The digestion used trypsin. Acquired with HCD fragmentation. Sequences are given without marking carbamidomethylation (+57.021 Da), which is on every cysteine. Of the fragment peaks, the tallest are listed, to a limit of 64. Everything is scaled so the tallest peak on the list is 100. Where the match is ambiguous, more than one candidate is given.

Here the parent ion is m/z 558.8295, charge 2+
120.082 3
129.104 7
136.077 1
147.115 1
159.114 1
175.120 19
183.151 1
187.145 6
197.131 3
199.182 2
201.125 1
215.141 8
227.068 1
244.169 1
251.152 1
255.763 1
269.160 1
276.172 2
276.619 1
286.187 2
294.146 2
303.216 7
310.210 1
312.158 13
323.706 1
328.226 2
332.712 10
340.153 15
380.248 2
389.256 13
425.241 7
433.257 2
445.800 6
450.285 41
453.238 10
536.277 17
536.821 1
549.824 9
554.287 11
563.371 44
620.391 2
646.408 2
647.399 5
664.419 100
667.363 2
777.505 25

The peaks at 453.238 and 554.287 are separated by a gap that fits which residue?
It works out to 101.049, which fits threonine (T) (residue mass 101.048).

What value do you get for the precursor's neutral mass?
With 1.00728 as the proton mass, (m/z − 1.00728) × 2 = 1115.644 Da.

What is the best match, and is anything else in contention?
1. [-17.0265]-QDILTIFKR (0.99)

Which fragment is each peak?
immonium F (120.082) | y1 (175.120) | internal LT-CO (187.145) | internal LT-H2O (197.131) | internal LT (215.141) | b2 (227.068) | internal FK (276.172) | y2-NH3 (286.187) | y2 (303.216) | a3 (312.158) | y5-H2O²⁺ (323.706) | internal ILT (328.226) | y5²⁺ (332.712) | b3 (340.153) | y6-H2O²⁺ (380.248) | y6²⁺ (389.256) | a4 (425.241) | y3-NH3 (433.257) | y7²⁺ (445.800) | y3 (450.285) | b4 (453.238) | b5-H2O (536.277) | precursor-H2O²⁺ (549.824) | b5 (554.287) | y4 (563.371) | y5-H2O (646.408) | y5-NH3 (647.399) | y5 (664.419) | y6 (777.505)